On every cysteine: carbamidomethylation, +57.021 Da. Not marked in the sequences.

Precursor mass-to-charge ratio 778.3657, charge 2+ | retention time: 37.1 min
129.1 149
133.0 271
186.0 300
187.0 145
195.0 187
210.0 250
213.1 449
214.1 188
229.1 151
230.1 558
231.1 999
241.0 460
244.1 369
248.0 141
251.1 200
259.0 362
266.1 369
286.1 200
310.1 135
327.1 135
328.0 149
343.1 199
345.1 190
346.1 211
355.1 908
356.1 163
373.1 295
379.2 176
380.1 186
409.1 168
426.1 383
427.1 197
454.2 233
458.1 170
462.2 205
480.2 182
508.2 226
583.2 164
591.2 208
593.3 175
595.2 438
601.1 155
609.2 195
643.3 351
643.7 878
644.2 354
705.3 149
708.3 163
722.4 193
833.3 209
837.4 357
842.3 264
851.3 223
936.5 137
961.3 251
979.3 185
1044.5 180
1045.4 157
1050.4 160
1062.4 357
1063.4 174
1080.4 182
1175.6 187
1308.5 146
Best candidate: EENVEIHQTLDQT
Probability: 99%
Modified residues: none
Calculated mass: 1554.7162 Da
Error: +0.4 ppm
Cleavages seen: 8 of 12
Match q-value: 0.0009
Measured neutral mass: 1554.717 Da
Cleavage: one end was not made by the enzyme
Order taken from the database: V4-E5, L10-D11, Q12-T13
Assignments:
129.1 149 unknown
133.0 271 unknown
186.0 300 unknown
187.0 145 unknown
195.0 187 unknown
210.0 250 unknown
213.1 449 unknown
214.1 188 unknown
229.1 151 unknown
230.1 558 unknown
231.1 999 a2
241.0 460 b2-H2O
244.1 369 unknown
248.0 141 y2
251.1 200 unknown
259.0 362 b2
266.1 369 unknown
286.1 200 unknown
310.1 135 unknown
327.1 135 unknown
328.0 149 unknown
343.1 199 unknown
345.1 190 a3 or y3-H2O
346.1 211 y3-NH3
355.1 908 b3-H2O
356.1 163 unknown
373.1 295 b3
379.2 176 unknown
380.1 186 unknown
409.1 168 unknown
426.1 383 b7++
427.1 197 unknown
454.2 233 b4-H2O
458.1 170 y4-H2O
462.2 205 unknown
480.2 182 unknown
508.2 226 unknown
583.2 164 b5-H2O
591.2 208 unknown
593.3 175 unknown
595.2 438 unknown
601.1 155 b5
609.2 195 unknown
643.3 351 unknown
643.7 878 unknown
644.2 354 unknown
705.3 149 y6
708.3 163 unknown
722.4 193 unknown
833.3 209 b7-H2O
837.4 357 unknown
842.3 264 y7
851.3 223 b7
936.5 137 unknown
961.3 251 b8-H2O
979.3 185 b8
1044.5 180 unknown
1045.4 157 unknown
1050.4 160 unknown
1062.4 357 b9-H2O
1063.4 174 unknown
1080.4 182 b9
1175.6 187 b10-H2O
1308.5 146 b11

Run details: Protease: trypsin. The data were collected using HCD fragmentation. Fragment masses are of low resolution, good to about 0.5 m/z.